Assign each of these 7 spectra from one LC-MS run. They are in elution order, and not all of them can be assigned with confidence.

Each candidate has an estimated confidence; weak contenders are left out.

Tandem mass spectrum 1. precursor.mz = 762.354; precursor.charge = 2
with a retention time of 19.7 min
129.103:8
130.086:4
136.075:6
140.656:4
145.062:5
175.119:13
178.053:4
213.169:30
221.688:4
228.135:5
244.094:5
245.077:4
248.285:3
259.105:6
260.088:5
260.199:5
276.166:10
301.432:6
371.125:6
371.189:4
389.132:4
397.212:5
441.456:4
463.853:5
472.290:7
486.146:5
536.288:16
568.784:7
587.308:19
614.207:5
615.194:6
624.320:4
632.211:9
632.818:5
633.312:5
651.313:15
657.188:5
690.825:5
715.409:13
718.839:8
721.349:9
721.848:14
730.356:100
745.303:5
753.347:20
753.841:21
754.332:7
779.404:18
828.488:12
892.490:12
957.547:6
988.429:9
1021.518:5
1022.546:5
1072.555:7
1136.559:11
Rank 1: SGN(deam)ENELKDM(ox)ITR
P(correct): 0.60
Other contenders: SGNEN(deam)ELKDM(ox)ITR (prob. 0.40)
Too few site-determining ions to place the modification firmly.
Peak annotations, taking the likeliest candidate:
129.103:8 unknown
130.086:4 unknown
136.075:6 unknown
140.656:4 unknown
145.062:5 b2
175.119:13 y1
178.053:4 unknown
213.169:30 unknown
221.688:4 unknown
228.135:5 unknown
244.094:5 unknown
245.077:4 unknown
248.285:3 unknown
259.105:6 unknown
260.088:5 b3
260.199:5 unknown
276.166:10 y2
301.432:6 unknown
371.125:6 b4-H2O
371.189:4 unknown
389.132:4 b4
397.212:5 unknown
441.456:4 unknown
463.853:5 unknown
472.290:7 y4-CH4SO
486.146:5 b5-NH3
536.288:16 y4
568.784:7 unknown
587.308:19 unknown
614.207:5 b6-H2O
615.194:6 b6-NH3
624.320:4 unknown
632.211:9 b6
632.818:5 y10²⁺
633.312:5 y5-H2O
651.313:15 y5
657.188:5 unknown
690.825:5 unknown
715.409:13 y6-CH4SO
718.839:8 y12²⁺
721.349:9 unknown
721.848:14 unknown
730.356:100 precursor-CH4SO²⁺
745.303:5 b7
753.347:20 precursor-H2O²⁺
753.841:21 precursor-NH3²⁺
754.332:7 unknown
779.404:18 y6
828.488:12 unknown
892.490:12 y7
957.547:6 unknown
988.429:9 b9
1021.518:5 y8
1022.546:5 unknown
1072.555:7 unknown
1136.559:11 unknown

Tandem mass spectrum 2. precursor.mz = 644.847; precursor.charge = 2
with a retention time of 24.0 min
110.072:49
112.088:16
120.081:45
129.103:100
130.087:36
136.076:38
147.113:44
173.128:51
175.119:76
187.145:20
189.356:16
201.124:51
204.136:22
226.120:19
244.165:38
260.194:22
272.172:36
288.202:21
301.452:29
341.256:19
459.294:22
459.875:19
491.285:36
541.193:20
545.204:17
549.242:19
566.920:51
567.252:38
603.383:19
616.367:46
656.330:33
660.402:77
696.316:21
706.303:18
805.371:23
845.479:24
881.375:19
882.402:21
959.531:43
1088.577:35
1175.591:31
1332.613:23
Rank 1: ISENGQGTLTIR
P(correct): 0.99
Other contenders: none in contention
Formula: C53H93N17O20 | Monoisotopic mass: 1287.6783 Da | Intensity explained: 32% | Residues the ladder does not order: G5-Q6, T8-T10
Peak annotations:
110.072:49 unknown
112.088:16 R-NH3 immonium
120.081:45 unknown
129.103:100 unknown
130.087:36 unknown
136.076:38 unknown
147.113:44 unknown
173.128:51 a2
175.119:76 y1
187.145:20 unknown
189.356:16 unknown
201.124:51 b2
204.136:22 unknown
226.120:19 unknown
244.165:38 unknown
260.194:22 unknown
272.172:36 unknown
288.202:21 y2
301.452:29 unknown
341.256:19 unknown
459.294:22 unknown
459.875:19 unknown
491.285:36 unknown
541.193:20 unknown
545.204:17 unknown
549.242:19 unknown
566.920:51 unknown
567.252:38 unknown
603.383:19 y5
616.367:46 unknown
656.330:33 unknown
660.402:77 y6
696.316:21 unknown
706.303:18 unknown
805.371:23 unknown
845.479:24 y8
881.375:19 unknown
882.402:21 unknown
959.531:43 y9
1088.577:35 y10
1175.591:31 y11
1332.613:23 unknown

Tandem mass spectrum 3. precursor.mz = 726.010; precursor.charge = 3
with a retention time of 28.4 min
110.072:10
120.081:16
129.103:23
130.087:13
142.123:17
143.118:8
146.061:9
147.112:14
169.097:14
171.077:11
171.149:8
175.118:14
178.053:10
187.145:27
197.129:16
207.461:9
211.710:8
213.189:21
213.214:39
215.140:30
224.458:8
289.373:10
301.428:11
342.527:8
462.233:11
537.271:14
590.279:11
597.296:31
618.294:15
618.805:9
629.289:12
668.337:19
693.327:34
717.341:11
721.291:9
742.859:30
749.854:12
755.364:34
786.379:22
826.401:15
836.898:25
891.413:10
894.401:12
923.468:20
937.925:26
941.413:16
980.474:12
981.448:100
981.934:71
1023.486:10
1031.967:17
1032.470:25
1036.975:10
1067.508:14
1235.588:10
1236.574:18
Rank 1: not identified

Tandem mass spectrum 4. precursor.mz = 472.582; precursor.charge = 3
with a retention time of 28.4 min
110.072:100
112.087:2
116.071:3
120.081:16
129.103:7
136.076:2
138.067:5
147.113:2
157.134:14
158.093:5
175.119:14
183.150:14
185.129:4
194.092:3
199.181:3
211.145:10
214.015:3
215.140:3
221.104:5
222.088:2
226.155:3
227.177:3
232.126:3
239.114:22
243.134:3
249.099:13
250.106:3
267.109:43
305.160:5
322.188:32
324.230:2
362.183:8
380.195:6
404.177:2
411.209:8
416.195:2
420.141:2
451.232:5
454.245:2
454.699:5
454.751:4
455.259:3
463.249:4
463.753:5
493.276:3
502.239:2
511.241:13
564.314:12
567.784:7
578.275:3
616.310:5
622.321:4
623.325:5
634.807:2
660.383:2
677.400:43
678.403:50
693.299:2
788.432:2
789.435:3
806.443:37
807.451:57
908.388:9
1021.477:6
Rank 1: ALPLLTNDDC(cam)KR
P(correct): 0.90
Other contenders: none in contention
Formula: C59H102N18O20S | Monoisotopic mass: 1414.7238 Da | Intensity explained: 16% | Residues the ladder does not order: A1-L2, C10-K11
Peak annotations:
110.072:100 unknown
112.087:2 R-NH3 immonium
116.071:3 unknown
120.081:16 unknown
129.103:7 unknown
136.076:2 unknown
138.067:5 unknown
147.113:2 unknown
157.134:14 a2
158.093:5 y1-NH3
175.119:14 y1
183.150:14 unknown
185.129:4 b2
194.092:3 unknown
199.181:3 unknown
211.145:10 unknown
214.015:3 unknown
215.140:3 unknown
221.104:5 unknown
222.088:2 unknown
226.155:3 unknown
227.177:3 unknown
232.126:3 y3²⁺
239.114:22 unknown
243.134:3 unknown
249.099:13 unknown
250.106:3 unknown
267.109:43 unknown
305.160:5 unknown
322.188:32 unknown
324.230:2 unknown
362.183:8 unknown
380.195:6 unknown
404.177:2 y6²⁺
411.209:8 y10³⁺
416.195:2 unknown
420.141:2 unknown
451.232:5 unknown
454.245:2 unknown
454.699:5 y7²⁺
454.751:4 unknown
455.259:3 unknown
463.249:4 y3
463.753:5 unknown
493.276:3 unknown
502.239:2 y8-H2O²⁺
511.241:13 y8²⁺
564.314:12 unknown
567.784:7 y9²⁺
578.275:3 y4
616.310:5 y10²⁺
622.321:4 unknown
623.325:5 unknown
634.807:2 unknown
660.383:2 unknown
677.400:43 unknown
678.403:50 unknown
693.299:2 y5
788.432:2 unknown
789.435:3 unknown
806.443:37 unknown
807.451:57 unknown
908.388:9 y7
1021.477:6 y8

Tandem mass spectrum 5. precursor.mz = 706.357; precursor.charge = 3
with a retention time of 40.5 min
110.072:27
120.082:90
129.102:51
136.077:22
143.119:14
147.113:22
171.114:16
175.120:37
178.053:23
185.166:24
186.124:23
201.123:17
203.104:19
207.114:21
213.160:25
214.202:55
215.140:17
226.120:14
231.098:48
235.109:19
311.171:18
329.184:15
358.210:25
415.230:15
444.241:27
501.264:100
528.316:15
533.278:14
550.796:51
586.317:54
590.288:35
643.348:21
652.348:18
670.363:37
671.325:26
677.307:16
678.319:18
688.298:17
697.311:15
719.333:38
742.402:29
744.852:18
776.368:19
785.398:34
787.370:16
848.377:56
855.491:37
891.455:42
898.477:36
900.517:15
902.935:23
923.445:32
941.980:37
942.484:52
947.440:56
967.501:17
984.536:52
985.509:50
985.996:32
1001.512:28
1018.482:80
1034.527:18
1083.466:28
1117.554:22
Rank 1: FSTGANRPGIW(diox)IDTGIHSR
P(correct): 0.20
Other contenders: FSTGANRPGIW(diox)IDTGLHSR (prob. 0.20); none of these (prob. 0.60)
These differ only by I and L, which have the same mass.
Peak annotations, taking the likeliest candidate:
110.072:27 H immonium
120.082:90 F immonium
129.102:51 unknown
136.077:22 unknown
143.119:14 unknown
147.113:22 unknown
171.114:16 unknown
175.120:37 y1
178.053:23 unknown
185.166:24 unknown
186.124:23 unknown
201.123:17 unknown
203.104:19 unknown
207.114:21 a2
213.160:25 unknown
214.202:55 unknown
215.140:17 unknown
226.120:14 unknown
231.098:48 unknown
235.109:19 b2
311.171:18 unknown
329.184:15 unknown
358.210:25 unknown
415.230:15 unknown
444.241:27 unknown
501.264:100 b10²⁺
528.316:15 unknown
533.278:14 unknown
550.796:51 unknown
586.317:54 unknown
590.288:35 unknown
643.348:21 unknown
652.348:18 y6-H2O
670.363:37 y6
671.325:26 unknown
677.307:16 unknown
678.319:18 unknown
688.298:17 unknown
697.311:15 unknown
719.333:38 unknown
742.402:29 unknown
744.852:18 unknown
776.368:19 unknown
785.398:34 y7
787.370:16 unknown
848.377:56 unknown
855.491:37 unknown
891.455:42 y16²⁺
898.477:36 y8
900.517:15 unknown
902.935:23 unknown
923.445:32 unknown
941.980:37 y17²⁺
942.484:52 y17²⁺ iso1
947.440:56 unknown
967.501:17 unknown
984.536:52 unknown
985.509:50 y18²⁺
985.996:32 unknown
1001.512:28 b10
1018.482:80 unknown
1034.527:18 unknown
1083.466:28 unknown
1117.554:22 unknown

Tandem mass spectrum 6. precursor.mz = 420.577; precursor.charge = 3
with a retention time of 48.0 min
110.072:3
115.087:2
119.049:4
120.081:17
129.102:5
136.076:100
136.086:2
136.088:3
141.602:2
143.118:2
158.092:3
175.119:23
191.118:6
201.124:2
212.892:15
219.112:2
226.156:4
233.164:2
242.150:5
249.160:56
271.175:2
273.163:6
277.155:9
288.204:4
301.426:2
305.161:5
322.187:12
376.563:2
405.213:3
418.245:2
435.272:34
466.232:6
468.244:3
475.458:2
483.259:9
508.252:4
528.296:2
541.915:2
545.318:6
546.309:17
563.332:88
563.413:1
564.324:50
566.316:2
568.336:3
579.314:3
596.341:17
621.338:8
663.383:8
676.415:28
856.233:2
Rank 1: KPEQIVEFLR isolated at M+1
P(correct): 0.99
Other contenders: none in contention
Formula: C58H95N15O16 | Monoisotopic mass: 1257.7081 Da | Intensity explained: 25% | Residues the ladder does not order: K1-P2, E3-Q4, V6-E7
Peak annotations:
110.072:3 unknown
115.087:2 unknown
119.049:4 unknown
120.081:17 F immonium
129.102:5 unknown
136.076:100 unknown
136.086:2 unknown
136.088:3 unknown
141.602:2 unknown
143.118:2 unknown
158.092:3 y1-NH3
175.119:23 y1
191.118:6 unknown
201.124:2 unknown
212.892:15 unknown
219.112:2 unknown
226.156:4 b2
233.164:2 unknown
242.150:5 unknown
249.160:56 unknown
271.175:2 y2-NH3
273.163:6 unknown
277.155:9 unknown
288.204:4 y2
301.426:2 unknown
305.161:5 unknown
322.187:12 unknown
376.563:2 unknown
405.213:3 unknown
418.245:2 y3-NH3
435.272:34 y3
466.232:6 b4-NH3
468.244:3 internal-PEQI
475.458:2 unknown
483.259:9 b4
508.252:4 unknown
528.296:2 unknown
541.915:2 unknown
545.318:6 unknown
546.309:17 y4-H2O
563.332:88 unknown
563.413:1 unknown
564.324:50 unknown
566.316:2 unknown
568.336:3 unknown
579.314:3 b5-NH3
596.341:17 b5
621.338:8 unknown
663.383:8 y5
676.415:28 unknown
856.233:2 unknown

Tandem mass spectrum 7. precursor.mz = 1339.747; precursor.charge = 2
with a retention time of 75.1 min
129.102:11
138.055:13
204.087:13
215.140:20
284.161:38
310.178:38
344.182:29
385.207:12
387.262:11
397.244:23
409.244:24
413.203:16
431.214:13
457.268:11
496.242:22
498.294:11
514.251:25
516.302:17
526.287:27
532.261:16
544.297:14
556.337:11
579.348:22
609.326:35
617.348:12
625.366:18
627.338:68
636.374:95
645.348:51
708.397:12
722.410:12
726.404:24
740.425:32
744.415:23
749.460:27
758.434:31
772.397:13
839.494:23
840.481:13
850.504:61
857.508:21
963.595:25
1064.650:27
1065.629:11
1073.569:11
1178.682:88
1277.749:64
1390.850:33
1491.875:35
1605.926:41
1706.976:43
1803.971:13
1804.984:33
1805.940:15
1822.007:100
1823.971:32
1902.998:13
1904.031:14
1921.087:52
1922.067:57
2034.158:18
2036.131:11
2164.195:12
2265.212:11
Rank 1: ITSITELVDTNTLVNTLTLGGLVYK
P(correct): 0.75
Other contenders: none of these (prob. 0.25)
Peak annotations:
129.102:11 y1-H2O
138.055:13 unknown
204.087:13 unknown
215.140:20 b2
284.161:38 b3-H2O
310.178:38 y2
344.182:29 internal-ITE
385.207:12 unknown
387.262:11 unknown
397.244:23 b4-H2O
409.244:24 y3
413.203:16 unknown
431.214:13 internal-SITE
457.268:11 internal-ITEL
496.242:22 unknown
498.294:11 b5-H2O
514.251:25 unknown
516.302:17 b5
526.287:27 unknown
532.261:16 unknown
544.297:14 unknown
556.337:11 unknown
579.348:22 y5
609.326:35 unknown
617.348:12 unknown
625.366:18 unknown
627.338:68 b6-H2O
636.374:95 y6
645.348:51 b6
708.397:12 unknown
722.410:12 unknown
726.404:24 unknown
740.425:32 b7-H2O
744.415:23 unknown
749.460:27 y7
758.434:31 b7
772.397:13 unknown
839.494:23 b8-H2O
840.481:13 unknown
850.504:61 y8
857.508:21 b8
963.595:25 y9
1064.650:27 y10
1065.629:11 unknown
1073.569:11 b10
1178.682:88 y11
1277.749:64 y12
1390.850:33 y13
1491.875:35 y14
1605.926:41 y15
1706.976:43 y16
1803.971:13 y17-H2O
1804.984:33 y17-NH3
1805.940:15 unknown
1822.007:100 y17
1823.971:32 unknown
1902.998:13 unknown
1904.031:14 y18-NH3
1921.087:52 y18
1922.067:57 unknown
2034.158:18 y19
2036.131:11 unknown
2164.195:12 unknown
2265.212:11 unknown

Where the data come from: The sample was sourced from Danio rerio. Sample conditions: material: gastrointestinal tract. Digestion protease: trypsin. Fragment spectra were generated by HCD and measured on Q Exactive HF.